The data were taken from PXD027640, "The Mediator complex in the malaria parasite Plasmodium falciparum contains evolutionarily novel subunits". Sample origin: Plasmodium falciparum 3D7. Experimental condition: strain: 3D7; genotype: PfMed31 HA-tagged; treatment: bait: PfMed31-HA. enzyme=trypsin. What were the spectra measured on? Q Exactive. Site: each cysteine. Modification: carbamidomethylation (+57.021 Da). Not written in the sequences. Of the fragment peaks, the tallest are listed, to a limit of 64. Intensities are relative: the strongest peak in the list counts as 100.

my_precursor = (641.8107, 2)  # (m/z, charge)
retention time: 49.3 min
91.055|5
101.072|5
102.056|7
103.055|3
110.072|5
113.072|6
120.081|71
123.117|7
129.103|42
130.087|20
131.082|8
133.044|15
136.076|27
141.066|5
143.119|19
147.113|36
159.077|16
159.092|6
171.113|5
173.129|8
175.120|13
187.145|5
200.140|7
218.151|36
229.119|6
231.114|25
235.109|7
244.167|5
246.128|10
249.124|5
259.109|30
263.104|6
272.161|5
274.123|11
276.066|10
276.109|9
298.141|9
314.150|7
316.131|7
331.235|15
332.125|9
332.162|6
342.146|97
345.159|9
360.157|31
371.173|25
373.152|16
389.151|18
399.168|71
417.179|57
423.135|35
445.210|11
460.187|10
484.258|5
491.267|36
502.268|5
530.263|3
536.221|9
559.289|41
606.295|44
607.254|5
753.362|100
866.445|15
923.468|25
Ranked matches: {"(pyro)-QFTGLFDCLAK": 0.99}
Calculated monoisotopic mass: 1281.6064 Da; Share of listed intensity explained: 80%; Backbone bonds with an ion: 9 of 10; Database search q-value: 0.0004; Protein match: ADP/ATP translocase (PF3D7_1037300, Q8IJ34); Location: 154-164; Protein's organism: Plasmodium falciparum; Neutral mass: 1281.607 Da; Order not fixed by the main ion series: Q1-F2
Fragment assignments:
- immonium Q, 101.072
- immonium F, 120.081
- y1-18, 129.103
- y1-17, 130.087
- TG-28 internal, 131.082
- immonium C(cam), 133.044
- TG-18 internal, 141.066
- GL-28 internal, 143.119
- y1, 147.113
- TG internal, 159.077
- GL internal, 171.113
- y2-18, 200.140
- y2, 218.151
- a2, 231.114
- FD-28 internal, 235.109
- CL-28 internal, 246.128
- FT internal, 249.124
- b2, 259.109
- FD internal, 263.104
- TGL internal, 272.161
- CL internal, 274.123
- DC internal, 276.066
- y3, 331.235
- a3, 332.162
- b3-18, 342.146
- CLA internal, 345.159
- b3, 360.157
- DCL internal, 389.151
- b4-18, 399.168
- b4, 417.179
- FDC internal, 423.135
- DCLA internal, 460.187
- y4, 491.267
- a5, 502.268
- b5, 530.263
- LFDC internal, 536.221
- y5, 606.295
- y6, 753.362
- y7, 866.445
- y8, 923.468